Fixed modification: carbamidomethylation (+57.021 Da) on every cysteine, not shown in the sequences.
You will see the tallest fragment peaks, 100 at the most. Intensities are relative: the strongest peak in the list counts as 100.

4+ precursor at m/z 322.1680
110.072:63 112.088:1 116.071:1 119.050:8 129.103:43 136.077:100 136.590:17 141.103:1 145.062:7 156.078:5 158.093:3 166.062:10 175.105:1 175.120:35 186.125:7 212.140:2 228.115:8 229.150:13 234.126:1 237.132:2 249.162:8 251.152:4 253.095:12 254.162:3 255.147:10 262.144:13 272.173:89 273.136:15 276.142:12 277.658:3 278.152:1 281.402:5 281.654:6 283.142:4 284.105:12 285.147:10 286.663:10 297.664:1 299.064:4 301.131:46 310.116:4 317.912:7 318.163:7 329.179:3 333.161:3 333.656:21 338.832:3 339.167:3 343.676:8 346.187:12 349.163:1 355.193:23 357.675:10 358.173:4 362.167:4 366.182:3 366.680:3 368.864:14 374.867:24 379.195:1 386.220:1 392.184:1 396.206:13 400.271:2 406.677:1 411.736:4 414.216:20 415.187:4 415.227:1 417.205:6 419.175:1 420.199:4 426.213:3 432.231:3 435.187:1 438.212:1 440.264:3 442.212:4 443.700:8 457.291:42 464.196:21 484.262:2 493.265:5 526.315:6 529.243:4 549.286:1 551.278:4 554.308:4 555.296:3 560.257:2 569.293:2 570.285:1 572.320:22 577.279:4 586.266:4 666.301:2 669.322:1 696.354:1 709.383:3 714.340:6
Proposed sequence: YHYIHN(+0.98)GKPR
Match confidence: very strong
Alternative assignments: -
Modified residues: deamidation on N6
Precursor error: +5.1 ppm
Explained intensity: 70%
From protein: Protein kinase C-binding protein NELL1 (NELL1, Q92832)
Measured neutral mass: 1284.643 Da
Residues the ladder does not order: none
Matched peaks:
110.072 H immonium
112.088 R-NH3 immonium
136.077 Y immonium
136.590 y2++
158.093 y1-NH3
175.120 y1
186.125 int GK
229.150 y4++
237.132 y6+++
251.152 int IH
253.095 int HN(+0.98)
254.162 y2-H2O
255.147 y2-NH3
272.173 y2
273.136 a2
278.152 y5-NH3++
281.402 y9++++
281.654 y9++++ 13C
286.663 y5++
301.131 b2
310.116 int HN(+0.98)G
317.912 prec-NH3++++
318.163 prec-NH3++++ 13C
329.179 y8+++
338.832 b8+++
339.167 b8+++ 13C
355.193 y6++
357.675 b5++
366.182 int IHN(+0.98)
374.867 y9+++
400.271 y3
406.677 b6-NH3++
411.736 y7++
414.216 int HYI
415.187 b6++
435.187 b7-NH3++
438.212 int HN(+0.98)GK
440.264 y4-NH3
443.700 b7++
457.291 y4
464.196 b3
493.265 y8++
529.243 int YIHN(+0.98)
549.286 a4
551.278 int HYIH
555.296 y5-NH3
572.320 y5
577.279 b4
709.383 y6
714.340 b5

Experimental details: The origin of the sample is Homo sapiens. The digest was prepared with trypsin. Fragmented by HCD.